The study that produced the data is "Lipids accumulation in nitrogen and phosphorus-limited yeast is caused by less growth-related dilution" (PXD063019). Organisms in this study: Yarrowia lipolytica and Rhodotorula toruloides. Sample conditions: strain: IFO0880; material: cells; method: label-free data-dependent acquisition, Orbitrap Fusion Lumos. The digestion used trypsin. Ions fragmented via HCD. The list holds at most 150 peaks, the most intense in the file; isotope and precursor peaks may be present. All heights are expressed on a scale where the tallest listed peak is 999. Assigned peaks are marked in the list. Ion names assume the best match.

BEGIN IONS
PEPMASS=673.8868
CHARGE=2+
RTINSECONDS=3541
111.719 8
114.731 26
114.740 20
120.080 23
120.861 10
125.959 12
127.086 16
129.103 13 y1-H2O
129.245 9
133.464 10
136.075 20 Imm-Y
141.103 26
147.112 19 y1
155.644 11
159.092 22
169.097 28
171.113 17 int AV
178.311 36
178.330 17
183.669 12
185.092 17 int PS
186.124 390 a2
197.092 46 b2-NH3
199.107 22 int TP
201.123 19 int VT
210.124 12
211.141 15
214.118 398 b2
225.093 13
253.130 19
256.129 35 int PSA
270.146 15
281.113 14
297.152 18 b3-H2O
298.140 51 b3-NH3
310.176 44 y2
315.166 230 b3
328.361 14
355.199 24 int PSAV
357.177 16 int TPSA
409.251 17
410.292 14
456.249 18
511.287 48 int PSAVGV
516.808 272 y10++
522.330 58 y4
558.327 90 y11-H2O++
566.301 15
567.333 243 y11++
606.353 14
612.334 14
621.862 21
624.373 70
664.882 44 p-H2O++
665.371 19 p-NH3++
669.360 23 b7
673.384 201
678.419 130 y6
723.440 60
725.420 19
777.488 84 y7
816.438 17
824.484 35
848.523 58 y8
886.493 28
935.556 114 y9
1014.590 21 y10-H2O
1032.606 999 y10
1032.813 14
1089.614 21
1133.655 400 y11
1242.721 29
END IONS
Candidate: NVTPSAVGVIVYK - 99%
Modifications: none | Elemental formula: C62H103N15O18 | Precursor error: -1.1 ppm | Bond coverage: 9 of 12 | Taxon: Rhodotorula toruloides | Neutral mass: 1345.759 Da